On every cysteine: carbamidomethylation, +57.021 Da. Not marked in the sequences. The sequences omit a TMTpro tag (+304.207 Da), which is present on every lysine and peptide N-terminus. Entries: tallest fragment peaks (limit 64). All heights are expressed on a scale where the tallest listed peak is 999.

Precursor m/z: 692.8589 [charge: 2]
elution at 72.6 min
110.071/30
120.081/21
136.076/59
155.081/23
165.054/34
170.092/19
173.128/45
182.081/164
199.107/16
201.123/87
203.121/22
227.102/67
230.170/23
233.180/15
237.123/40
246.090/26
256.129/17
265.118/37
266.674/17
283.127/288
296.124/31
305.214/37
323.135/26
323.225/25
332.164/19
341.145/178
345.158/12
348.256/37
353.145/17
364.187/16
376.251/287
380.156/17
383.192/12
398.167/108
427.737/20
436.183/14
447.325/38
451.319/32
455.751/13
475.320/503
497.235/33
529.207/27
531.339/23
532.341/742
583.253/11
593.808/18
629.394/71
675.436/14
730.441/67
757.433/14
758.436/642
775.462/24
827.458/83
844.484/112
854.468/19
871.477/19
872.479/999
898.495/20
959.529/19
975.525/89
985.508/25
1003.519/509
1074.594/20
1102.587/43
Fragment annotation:
- 136.076: immonium Y
- 155.081: internal GP
- 173.128: internal VT-CO
- 182.081: y1
- 199.107: internal PE-CO
- 201.123: internal VT
- 227.102: internal PE
- 246.090: internal NM
- 265.118: y2-H2O
- 283.127: y2
- 305.214: whole tag
- 323.135: internal PEN-H2O
- 332.164: internal MVT
- 341.145: internal PEN
- 345.158: internal NMV
- 348.256: a1
- 364.187: y3-H2O
- 376.251: b1
- 383.192: internal VGPE
- 398.167: internal GPEN
- 447.325: a2
- 475.320: b2
- 532.341: b3
- 629.394: b4
- 730.441: a5
- 758.436: b5
- 844.484: a6
- 854.468: b6-H2O
- 872.479: b6
- 975.525: a7
- 985.508: b7-H2O
- 1003.519: b7
- 1074.594: a8
- 1102.587: b8
Possible sequences:
* AVGPENMVTY (99%)
Chemical formula: C55[13C]7H98N12[15N]2O19S
Precursor mass error: +0.3 ppm
Intensity explained: 88%
Cleavages seen: 9 of 9
Taxon: Rattus norvegicus
Measured neutral mass: 1383.703 Da
Peptide ends: one end was not made by the enzyme

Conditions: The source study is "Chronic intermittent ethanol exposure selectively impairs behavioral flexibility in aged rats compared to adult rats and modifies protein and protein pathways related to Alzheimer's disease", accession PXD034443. The sample comes from Rattus norvegicus. Recorded for this sample: material: hippocampus; time: aged (70 weeks old at start); tmt mix: ethanol gavage and water gavage rats; fraction: 19. Protein digestion was performed with trypsin. Acquisition was done on Q Exactive HF.